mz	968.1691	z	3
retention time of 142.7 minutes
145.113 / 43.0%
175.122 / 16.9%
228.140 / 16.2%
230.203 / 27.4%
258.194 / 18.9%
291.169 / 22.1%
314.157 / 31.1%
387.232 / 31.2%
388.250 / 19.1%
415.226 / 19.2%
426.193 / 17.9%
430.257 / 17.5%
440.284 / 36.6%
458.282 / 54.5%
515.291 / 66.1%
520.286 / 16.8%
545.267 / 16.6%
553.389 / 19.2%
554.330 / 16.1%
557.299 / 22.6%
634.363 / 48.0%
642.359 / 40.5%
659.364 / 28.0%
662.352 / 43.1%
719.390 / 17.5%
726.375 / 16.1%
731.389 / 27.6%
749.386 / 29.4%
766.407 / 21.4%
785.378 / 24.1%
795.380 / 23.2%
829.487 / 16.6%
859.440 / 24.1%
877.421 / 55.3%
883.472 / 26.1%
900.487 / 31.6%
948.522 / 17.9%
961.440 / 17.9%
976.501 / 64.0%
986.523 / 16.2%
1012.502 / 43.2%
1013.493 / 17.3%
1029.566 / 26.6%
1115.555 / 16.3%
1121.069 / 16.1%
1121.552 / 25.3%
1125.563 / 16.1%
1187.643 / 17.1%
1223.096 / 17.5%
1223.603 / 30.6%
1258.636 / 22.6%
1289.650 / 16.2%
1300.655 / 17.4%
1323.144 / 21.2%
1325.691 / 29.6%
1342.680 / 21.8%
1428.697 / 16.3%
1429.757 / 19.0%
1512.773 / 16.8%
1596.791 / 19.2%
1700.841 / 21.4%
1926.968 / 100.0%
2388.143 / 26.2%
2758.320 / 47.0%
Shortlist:
#1 [+144.1021]-IEAGFSQVPESTGIAEIEAAVAQERR (prob. 90%)
Modifications: an iTRAQ 4-plex tag on the N-terminus | Bonds covered: 14 of 25 | Source protein: Antitoxin (DN052_12535, A0A2W1KMD0) | Neutral mass: 2901.485 Da | Order not fixed by the main ion series: Q7-V8, P9-S11, G13-I14, A15-E18, A20-V21, A22-R25
Peaks accounted for: y1 = 175.122, a1 = 230.203, b1 = 258.194, b2 = 387.232, y7²⁺ = 415.226, b3 = 458.282, b4 = 515.291, a5 = 634.363, y5 = 659.364, b5 = 662.352, y13-H2O²⁺ = 719.390, b6-H2O = 731.389, b6 = 749.386, b7-H2O = 859.440, y8-NH3 = 883.472, y8 = 900.487, a8 = 948.522, b8 = 976.501, y9-NH3 = 1012.502, y21²⁺ = 1121.069, y23²⁺ = 1223.096, y23²⁺ 13C = 1223.603, y24²⁺ = 1258.636, b11 = 1289.650, y25²⁺ = 1323.144, y12-NH3 = 1325.691, y12 = 1342.680, y14 = 1512.773, y15-NH3 = 1596.791, y18 = 1926.968

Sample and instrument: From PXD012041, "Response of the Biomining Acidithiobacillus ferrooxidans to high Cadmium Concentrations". Species of origin: Acidithiobacillus ferrooxidans ATCC 53993. Experimental condition: strain: ATCC 53993; material: cells; itraq mix: control (114), adapted to 100 mM CdSO4 (115), 60 min shock in 75 mM CdSO4 (116). The proteins had been digested by trypsin. The spectra were recorded on TripleTOF 5600.